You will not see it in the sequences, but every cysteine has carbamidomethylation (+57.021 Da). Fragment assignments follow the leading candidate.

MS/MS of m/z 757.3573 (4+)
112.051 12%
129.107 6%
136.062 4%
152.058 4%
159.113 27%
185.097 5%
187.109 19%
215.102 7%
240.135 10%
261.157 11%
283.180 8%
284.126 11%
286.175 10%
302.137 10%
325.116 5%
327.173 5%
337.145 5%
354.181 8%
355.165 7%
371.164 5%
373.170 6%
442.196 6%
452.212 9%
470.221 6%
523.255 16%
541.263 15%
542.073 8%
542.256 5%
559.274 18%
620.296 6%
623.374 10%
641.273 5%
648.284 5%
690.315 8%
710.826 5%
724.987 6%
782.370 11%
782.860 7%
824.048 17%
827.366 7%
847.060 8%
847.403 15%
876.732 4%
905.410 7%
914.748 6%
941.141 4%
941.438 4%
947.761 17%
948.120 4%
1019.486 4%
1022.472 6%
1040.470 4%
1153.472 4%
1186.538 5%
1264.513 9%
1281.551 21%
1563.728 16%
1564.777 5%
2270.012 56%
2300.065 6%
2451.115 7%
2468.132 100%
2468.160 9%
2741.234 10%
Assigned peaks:
ion	m/z
y3	261.16
y7	690.32
y8	827.37
y12	1281.55
y12 2+	641.27
y15	1563.73
y15 2+	782.37
y19 2+	1022.47
y22	2300.07
y24	2468.13
y25 3+	847.06
y27	2741.23
b2	187.11
b3	286.18
b6	559.27
y4-NH3	373.17
y7-NH3 2+	337.15
y12-NH3	1264.51
y24-NH3	2451.12
b5-H2O	470.22
b6-H2O	541.26
a2	159.11
VD internal	215.10
APA internal	240.14
PGK internal	283.18
VDS-H2O internal	284.13
VDS internal	302.14
PAAN internal	354.18
Putative peptide: SVVDSAPAANANQTHPGKPENNHGNEEGGK (confidence 90%)
Molecular formula: C123H192N42O48; Precursor error: +4.2 ppm; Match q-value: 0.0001; Residues the ladder does not order: S1-V2, D4-S5, P7-A8, A9-A11, N12-H15, P16-K18, P19-N22, G24-E27, G28-K30

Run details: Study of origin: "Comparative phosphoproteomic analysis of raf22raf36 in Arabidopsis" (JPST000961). The sample material stems from Arabidopsis thaliana. The sample was digested using trypsin. Instrument | TripleTOF 5600.